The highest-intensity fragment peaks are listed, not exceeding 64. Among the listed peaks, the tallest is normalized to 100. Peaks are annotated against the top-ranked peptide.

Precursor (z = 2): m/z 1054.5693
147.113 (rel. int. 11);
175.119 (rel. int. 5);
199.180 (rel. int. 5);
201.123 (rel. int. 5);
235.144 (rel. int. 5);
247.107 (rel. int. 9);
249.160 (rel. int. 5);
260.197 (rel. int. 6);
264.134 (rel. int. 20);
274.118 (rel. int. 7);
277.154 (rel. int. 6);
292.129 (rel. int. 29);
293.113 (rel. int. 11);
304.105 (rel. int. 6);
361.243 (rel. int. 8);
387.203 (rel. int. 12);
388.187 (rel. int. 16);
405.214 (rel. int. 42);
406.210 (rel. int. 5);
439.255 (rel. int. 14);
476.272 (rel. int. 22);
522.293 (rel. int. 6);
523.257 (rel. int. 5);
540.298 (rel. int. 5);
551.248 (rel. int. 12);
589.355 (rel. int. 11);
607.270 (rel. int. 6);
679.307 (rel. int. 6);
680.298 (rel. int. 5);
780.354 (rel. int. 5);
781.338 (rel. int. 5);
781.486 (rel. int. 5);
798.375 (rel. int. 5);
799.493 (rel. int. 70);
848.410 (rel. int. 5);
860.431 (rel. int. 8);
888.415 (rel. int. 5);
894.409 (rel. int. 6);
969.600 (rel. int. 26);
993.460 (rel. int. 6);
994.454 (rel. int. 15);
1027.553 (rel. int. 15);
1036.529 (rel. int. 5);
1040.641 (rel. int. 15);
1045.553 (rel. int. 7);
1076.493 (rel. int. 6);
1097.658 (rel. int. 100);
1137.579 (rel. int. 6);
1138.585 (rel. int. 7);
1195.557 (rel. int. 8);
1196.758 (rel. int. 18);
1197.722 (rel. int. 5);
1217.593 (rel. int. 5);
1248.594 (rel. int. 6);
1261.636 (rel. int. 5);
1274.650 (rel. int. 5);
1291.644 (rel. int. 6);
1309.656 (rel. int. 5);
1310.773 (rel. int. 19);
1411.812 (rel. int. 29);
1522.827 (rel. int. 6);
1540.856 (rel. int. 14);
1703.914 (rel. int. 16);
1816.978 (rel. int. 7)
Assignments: 147.113 (y1); 260.197 (y2); 361.243 (y3); 476.272 (y4); 589.355 (y5); 799.493 (y7); 969.600 (y9); 1040.641 (y10); 1097.658 (y11); 1310.773 (y13); 1411.812 (y14); 1540.856 (y15); 1703.914 (y16); 292.129 (b2); 405.214 (b3); 798.375 (b6); 1309.656 (b12); 781.486 (y7-H2O); 274.118 (b2-H2O); 387.203 (b3-H2O); 388.187 (b3-NH3); 551.248 (b4-NH3); 679.307 (b5-H2O); 680.298 (b5-NH3); 780.354 (b6-H2O); 781.338 (b6-NH3); 894.409 (b7-H2O); 993.460 (b8-H2O); 994.454 (b8-NH3); 1291.644 (b12-H2O); 264.134 (a2); 1045.553 (p-H2O^2+); 249.160 (internal YL-CO); 277.154 (internal YL); 293.113 (internal YE); 439.255 (internal PLID)
Candidate: QYLYETNVGAGLPLIDTIK
Probability: 99%
Modified residues: none | Chemical formula: C97H154N22O30 | Error: +1.9 ppm | Matched intensity: 76% | Bonds covered: 14 of 18 | Measured neutral mass: 2107.124 Da | Stretches of unproven order: Q1-Y2, N7-V8, G11-L12, P13-L14

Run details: Sample source (organism): Maribacter sp. MAR_2009_72. Proteins were cut into peptides with trypsin. Instrument: Q Exactive HF (fragmentation by HCD).